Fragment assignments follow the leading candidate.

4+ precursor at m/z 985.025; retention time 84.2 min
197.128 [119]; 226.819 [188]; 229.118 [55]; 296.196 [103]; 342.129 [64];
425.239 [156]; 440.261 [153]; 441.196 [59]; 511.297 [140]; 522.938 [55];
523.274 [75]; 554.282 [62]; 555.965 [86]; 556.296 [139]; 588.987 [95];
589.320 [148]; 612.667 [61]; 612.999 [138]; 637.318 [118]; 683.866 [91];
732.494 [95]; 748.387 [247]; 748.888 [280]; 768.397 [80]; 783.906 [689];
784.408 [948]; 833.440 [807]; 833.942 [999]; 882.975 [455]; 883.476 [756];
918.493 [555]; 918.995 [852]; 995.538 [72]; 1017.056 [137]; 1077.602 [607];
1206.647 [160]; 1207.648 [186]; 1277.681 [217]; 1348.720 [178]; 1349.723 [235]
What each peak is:
  197.128 internal PV
  229.118 internal VE
  296.196 internal PVV
  425.239 internal PVVE
  440.261 y4
  511.297 y5
  554.282 internal PVVEE
  683.866 b9++
  748.387 b10++
  748.888 b10++ M+1
  768.397 y7
  783.906 b11++
  784.408 b11++ M+1
  833.440 b12++
  833.942 b12++ M+1
  882.975 b13++
  883.476 b13++ M+1
  918.493 b14++
  918.995 b14++ M+1
  1077.602 y10
  1206.647 y11
  1207.648 y11 M+1
  1277.681 y12
  1348.720 y13
  1349.723 y13 M+1
Hits:
1) (+304.21)-VRYEQSVAEEAVVAPVVEETVAAEPIVQEAPAPR (confidence 90%)
Molecular formula: C168[13C]7H283N43[15N]2O57 | Calculated monoisotopic mass: 3936.0805 Da | Matched intensity: 86% | Cleavages seen: 13 of 33 | Precursor neutral mass: 3936.071 Da | Order not fixed by the main ion series: V1-E9, P15-V21, P25-V27, Q28-E29, P31-R34

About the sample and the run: The digest was prepared with trypsin. Which instrument? Orbitrap Fusion Lumos.